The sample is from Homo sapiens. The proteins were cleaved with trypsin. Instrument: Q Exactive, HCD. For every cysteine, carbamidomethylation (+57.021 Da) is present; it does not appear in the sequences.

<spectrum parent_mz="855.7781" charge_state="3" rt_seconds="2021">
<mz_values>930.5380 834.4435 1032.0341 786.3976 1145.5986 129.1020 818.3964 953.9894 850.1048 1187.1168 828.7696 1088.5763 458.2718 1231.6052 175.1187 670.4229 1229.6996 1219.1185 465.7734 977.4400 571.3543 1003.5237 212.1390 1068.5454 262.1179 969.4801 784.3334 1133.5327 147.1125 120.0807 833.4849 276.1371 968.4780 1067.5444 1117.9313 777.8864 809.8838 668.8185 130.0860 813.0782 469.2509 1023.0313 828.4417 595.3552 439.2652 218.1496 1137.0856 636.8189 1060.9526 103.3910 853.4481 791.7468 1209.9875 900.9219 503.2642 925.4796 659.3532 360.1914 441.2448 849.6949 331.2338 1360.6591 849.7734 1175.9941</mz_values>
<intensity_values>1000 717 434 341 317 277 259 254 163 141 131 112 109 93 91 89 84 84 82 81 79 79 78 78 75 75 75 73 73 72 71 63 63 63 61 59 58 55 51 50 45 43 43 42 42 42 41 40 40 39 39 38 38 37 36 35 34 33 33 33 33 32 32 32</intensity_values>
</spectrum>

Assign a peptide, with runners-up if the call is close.
  KM(ox)NLGVGAYRDDNGKPYVLPSVR [0.99]

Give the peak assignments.
930.5380 y8; 834.4435 p-CH4SO 3+; 1032.0341 y19 2+; 1145.5986 y21 2+; 818.3964 b15 2+; 953.9894 y17 2+; 850.1048 p-NH3 3+; 1187.1168 y22-CH4SO 2+; 1088.5763 y20 2+; 458.2718 y4; 175.1187 y1; 670.4229 y6; 1229.6996 y11; 1219.1185 y22 2+; 465.7734 y8 2+; 571.3543 y5; 1003.5237 y18 2+; 212.1390 b2-CH4SO; 833.4849 y7; 276.1371 b2; 809.8838 b15-NH3 2+; 668.8185 b12 2+; 813.0782 y22 3+; 1023.0313 y19-H2O 2+; 595.3552 b6-CH4SO; 439.2652 b4-CH4SO; 1137.0856 y21-NH3 2+; 503.2642 b4; 925.4796 y16 2+; 659.3532 b6; 360.1914 internal-PYV; 441.2448 y4-NH3; 849.7734 p-H2O 3+